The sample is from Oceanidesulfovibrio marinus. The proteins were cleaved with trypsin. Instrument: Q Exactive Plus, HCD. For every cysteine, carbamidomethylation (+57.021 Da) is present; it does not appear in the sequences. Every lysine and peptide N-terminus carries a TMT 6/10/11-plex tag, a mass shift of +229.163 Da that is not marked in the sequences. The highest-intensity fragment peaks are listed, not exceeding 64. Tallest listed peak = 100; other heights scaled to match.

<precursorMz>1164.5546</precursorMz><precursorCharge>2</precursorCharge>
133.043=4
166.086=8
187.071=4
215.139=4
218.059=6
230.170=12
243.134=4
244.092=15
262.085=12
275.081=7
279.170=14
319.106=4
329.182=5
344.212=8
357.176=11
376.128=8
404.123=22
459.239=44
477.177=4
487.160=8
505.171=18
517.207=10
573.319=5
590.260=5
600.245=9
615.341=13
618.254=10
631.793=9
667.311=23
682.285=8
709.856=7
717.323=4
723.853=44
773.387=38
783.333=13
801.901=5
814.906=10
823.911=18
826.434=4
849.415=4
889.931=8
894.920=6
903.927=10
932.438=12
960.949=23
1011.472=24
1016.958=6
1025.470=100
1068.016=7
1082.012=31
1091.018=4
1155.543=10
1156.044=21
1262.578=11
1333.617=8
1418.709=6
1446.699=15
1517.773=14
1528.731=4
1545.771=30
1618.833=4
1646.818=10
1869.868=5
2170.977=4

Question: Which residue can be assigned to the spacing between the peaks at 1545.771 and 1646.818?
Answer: A gap of 101.047 fits threonine (T), residue mass 101.048.

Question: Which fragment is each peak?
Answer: 166.086 -> y1 | 279.170 -> y2 | 682.285 -> y6 | 783.333 -> y7 | 1869.868 -> y16 | 344.212 -> b1 | 459.239 -> b2 | 615.341 -> b3 | 826.434 -> b5 | 1262.578 -> b8 | 1333.617 -> b9 | 667.311 -> b9^2 | 1446.699 -> b10 | 723.853 -> b10^2 | 1545.771 -> b11 | 773.387 -> b11^2 | 1646.818 -> b12 | 823.911 -> b12^2 | 903.927 -> b13^2 | 932.438 -> b14^2 | 960.949 -> b15^2 | 1025.470 -> b16^2 | 1082.012 -> b17^2 | 1528.731 -> b11-NH3 | 814.906 -> b12-H2O^2 | 894.920 -> b13-H2O^2 | 1016.958 -> b16-NH3^2 | 1418.709 -> a10 | 1517.773 -> a11 | 1155.543 -> precursor-H2O^2 | 1156.044 -> precursor-NH3^2 | 187.071 -> GE internal | 215.139 -> EL-CO internal | 218.059 -> CG internal | 243.134 -> EL internal | 244.092 -> GGE internal | 262.085 -> TC internal | 275.081 -> CGG internal | 319.106 -> TCG internal | 357.176 -> GGEL internal | 376.128 -> TCGG internal | 404.123 -> CGGE internal | 133.043 -> immonium C(cam) | 230.170 -> whole tag

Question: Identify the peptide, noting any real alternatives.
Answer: NDRPNFCEALVTCGGELF (secure)

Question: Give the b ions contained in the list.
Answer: b1, b2, b3, b5, b8, b9, b10, b11, b12, b13, b14, b15, b16 and b17.

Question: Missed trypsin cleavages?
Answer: No, none.

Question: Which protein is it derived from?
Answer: 2-oxoacid ferredoxin oxidoreductase (DQK91_21480, A0A6P1ZBS4), residues 248 to 265 (other genes whose proteins hold it: 1).